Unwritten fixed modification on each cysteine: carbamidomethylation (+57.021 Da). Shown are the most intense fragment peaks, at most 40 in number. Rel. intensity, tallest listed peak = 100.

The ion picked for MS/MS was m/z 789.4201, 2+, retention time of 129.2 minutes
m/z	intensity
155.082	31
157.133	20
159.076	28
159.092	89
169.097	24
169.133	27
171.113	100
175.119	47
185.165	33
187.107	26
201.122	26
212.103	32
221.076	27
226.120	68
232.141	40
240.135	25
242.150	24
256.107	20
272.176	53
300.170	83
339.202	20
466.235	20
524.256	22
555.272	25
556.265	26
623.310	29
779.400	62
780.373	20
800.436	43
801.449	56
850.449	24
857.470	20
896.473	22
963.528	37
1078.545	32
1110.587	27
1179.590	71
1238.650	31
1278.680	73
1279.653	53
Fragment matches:
y1 +R 175.119
y2 +G 232.141
y4 +YE 524.256
y5 +V 623.310
y7 +GV 779.400
y8 +A 850.449
y9 +L 963.528
y10 +D 1078.545
y11 +T 1179.590
y12 +V 1278.680
b2 +IW 300.170
a2 272.176
int. VT 201.122
int. LAG 242.150
W immonium 159.092
Leading candidate: IWVTDLAGVVYEGR [near certain, 99%]
Modifications: none | Elemental formula: C73H112N18O21 | Bond coverage: 10 of 13 | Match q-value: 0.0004 | Precursor neutral mass: 1576.826 Da | Specificity: one end was not made by the enzyme | Order not fixed by the main ion series: I1-W2, G8-V9, Y11-E12

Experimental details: Sampled organism(s): Cupriavidus metallidurans CH34. Experimental condition: medium: Tris-buffered mineral salt medium with sodium gluconate. The enzyme used for digestion was trypsin. Mass spectrometer: Orbitrap Exploris 480. Fragmentation method: HCD.